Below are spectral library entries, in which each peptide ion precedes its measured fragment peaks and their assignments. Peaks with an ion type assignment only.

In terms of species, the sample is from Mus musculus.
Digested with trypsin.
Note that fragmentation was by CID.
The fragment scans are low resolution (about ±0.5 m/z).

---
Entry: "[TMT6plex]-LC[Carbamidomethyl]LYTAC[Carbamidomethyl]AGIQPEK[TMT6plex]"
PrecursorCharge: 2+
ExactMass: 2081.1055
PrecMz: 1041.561
mz: [376.37, 503.34, 588.38, 602.46, 616.45, 730.44, 779.40, 843.60, 880.56, 900.59, 933.57, 951.56, 971.66, 1032.67, 1111.64, 1114.55, 1131.63, 1182.62, 1202.64, 1239.63, 1303.71, 1324.71, 1352.75, 1466.83, 1480.81, 1481.87, 1579.87, 1706.93, 1739.93]
i: [25, 14, 9, 94, 26, 23, 41, 10, 21, 32, 14, 47, 18, 25, 23, 9, 27, 36, 30, 37, 42, 10, 56, 28, 100, 10, 9, 22, 10]
assignment: ["y1", "b2", "a3", "y3", "b3", "y4", "b4", "y5", "b5", "y6", "b6-18", "b6", "y7", "precursor-18(2+)", "b7", "y8-17", "y8", "b8", "y9", "b9", "y10", "a10", "b10", "y11", "b11", "b11 M+1", "y12", "b13", "y13"]
Probability: 99%

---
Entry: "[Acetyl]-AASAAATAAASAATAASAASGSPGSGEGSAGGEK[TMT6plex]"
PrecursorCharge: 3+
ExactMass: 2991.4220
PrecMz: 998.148
mz: [376.34, 619.39, 631.50, 639.26, 657.29, 675.17, 728.38, 760.41, 782.34, 799.47, 800.48, 818.38, 834.48, 852.59, 857.66, 861.75, 886.43, 897.15, 932.82, 934.67, 939.57, 983.34, 1018.98, 1028.44, 1054.38, 1097.89, 1133.43, 1168.92, 1182.69, 1204.57, 1261.69, 1262.72, 1271.70, 1272.64, 1325.95, 1731.92]
i: [19, 21, 100, 27, 15, 26, 21, 24, 12, 44, 13, 15, 17, 15, 13, 34, 22, 61, 30, 15, 22, 35, 21, 15, 61, 78, 62, 65, 14, 32, 40, 35, 18, 16, 14, 16]
assignment: ["y1", "y4", "y12(2+)", "b8-18", "b8", "y13(2+)", "b9", "y6-17", "y16(2+) or b10-17", "b10", "b10 M+1", "y17(2+)", "y7", "y18-18(2+)", "b22-18(2+)", "y18(2+)", "b11", "y19(2+)", "y20(2+)", "b24-18(2+)", "b12-18", "y21(2+)", "y22(2+)", "b13", "y23(2+)", "y24(2+)", "y25(2+)", "y26(2+)", "b15-18", "y27(2+)", "y12", "y12 M+1", "b16", "b16 M+1", "y30(2+)", "b22"]
Probability: 99%

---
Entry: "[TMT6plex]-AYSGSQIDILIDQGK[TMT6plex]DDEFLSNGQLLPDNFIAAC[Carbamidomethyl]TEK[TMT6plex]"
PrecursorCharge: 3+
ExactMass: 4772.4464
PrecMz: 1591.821
mz: [766.37, 823.41, 837.43, 908.47, 936.39, 1051.55, 1052.38, 1082.15, 1139.56, 1164.57, 1277.75, 1282.68, 1334.26, 1390.74, 1397.66, 1434.73, 1463.16, 1476.80, 1494.78, 1495.78, 1505.80, 1506.75, 1527.35, 1631.41, 1633.85, 1634.92, 1640.42, 1692.34, 1720.92, 1746.48, 1803.42, 1805.50, 1861.82, 1919.57, 1933.39, 1969.01]
i: [5, 5, 10, 6, 6, 22, 4, 19, 15, 13, 29, 32, 10, 18, 6, 12, 6, 5, 100, 14, 47, 6, 18, 5, 4, 13, 39, 15, 4, 21, 8, 4, 12, 5, 8, 5]
assignment: ["y4", "b6", "y5", "y6", "b7", "b8", "b8 M+1", "b16(2+)", "b17(2+)", "b9", "b10 or b19(2+)", "y9", "b20(2+)", "b11", "y10", "b22(2+)", "b23(2+)", "y11-18", "y11", "y11 M+1", "b12", "b12 M+1", "b24(2+)", "b26-18(2+)", "b13", "y25(2+)", "b26(2+)", "y26(2+)", "y13", "b28(2+)", "b29(2+)", "y28(2+)", "y29(2+)", "y30(2+)", "b31(2+)", "b32(2+)"]
Probability: 99%

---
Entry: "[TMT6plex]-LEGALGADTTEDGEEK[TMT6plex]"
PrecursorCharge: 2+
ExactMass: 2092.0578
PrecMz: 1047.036
mz: [343.15, 472.31, 505.33, 529.24, 572.48, 600.46, 691.44, 713.36, 770.55, 806.44, 813.50, 841.53, 956.59, 1038.06, 1057.54, 1119.56, 1137.58, 1252.62, 1287.64, 1323.71, 1380.68, 1381.83, 1402.75, 1493.75, 1621.79, 1750.86]
i: [13, 15, 11, 10, 17, 20, 100, 38, 17, 21, 10, 18, 69, 53, 12, 10, 51, 39, 20, 18, 45, 23, 95, 25, 25, 11]
assignment: ["b1", "b2", "y2", "b3", "a4", "b4", "y4", "b5", "b6", "y5", "a7", "b7", "b8", "precursor-18(2+)", "b9", "y8-18", "y8", "y9", "b11", "y10", "y11", "y11 M+1", "b12", "y12", "y14", "y15"]
Probability: 99%

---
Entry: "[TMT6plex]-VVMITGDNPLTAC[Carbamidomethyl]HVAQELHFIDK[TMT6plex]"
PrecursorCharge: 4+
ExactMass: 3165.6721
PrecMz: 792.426
mz: [376.29, 444.98, 491.35, 501.41, 604.39, 605.49, 672.41, 673.54, 715.16, 751.44, 752.44, 863.83, 919.73, 945.58, 949.85, 955.47, 1059.58]
i: [46, 28, 22, 19, 53, 22, 35, 17, 15, 77, 47, 54, 21, 36, 100, 20, 48]
assignment: ["y1", "y5(2+)", "y2", "y6(2+)", "y3", "y3 M+1", "b4", "b4 M+1", "y10(2+)", "y4", "y4 M+1", "y12(2+)", "b15(2+)", "b7", "y14(2+)", "b16(2+)", "b8"]
Probability: 99%